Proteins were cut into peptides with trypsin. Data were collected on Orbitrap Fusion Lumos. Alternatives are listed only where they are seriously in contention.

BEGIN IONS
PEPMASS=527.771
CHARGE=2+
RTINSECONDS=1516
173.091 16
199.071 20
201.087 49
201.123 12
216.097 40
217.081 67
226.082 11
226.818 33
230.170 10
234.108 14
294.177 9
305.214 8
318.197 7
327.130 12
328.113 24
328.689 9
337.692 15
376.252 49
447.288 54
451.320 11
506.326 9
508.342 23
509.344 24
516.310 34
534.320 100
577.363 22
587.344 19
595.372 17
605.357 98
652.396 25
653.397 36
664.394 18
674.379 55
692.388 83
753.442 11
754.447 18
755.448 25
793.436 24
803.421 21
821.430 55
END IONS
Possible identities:
1. [TMTpro]-AASASENT (confidence 99%)
Matched intensity: 65%
Cleavages seen: 6 of 7
Order not fixed by the main ion series: N7-T8
Fragment assignments:
y2: 234.108
b1: 376.252
b2: 447.288
b3: 534.320
b4: 605.357
b5: 692.388
b6: 821.430
y2-H2O: 216.097
y2-NH3: 217.081
b3-H2O: 516.310
b4-H2O: 587.344
b5-H2O: 674.379
b6-H2O: 803.421
a3: 506.326
a4: 577.363
a5: 664.394
a6: 793.436
tag ion: 305.214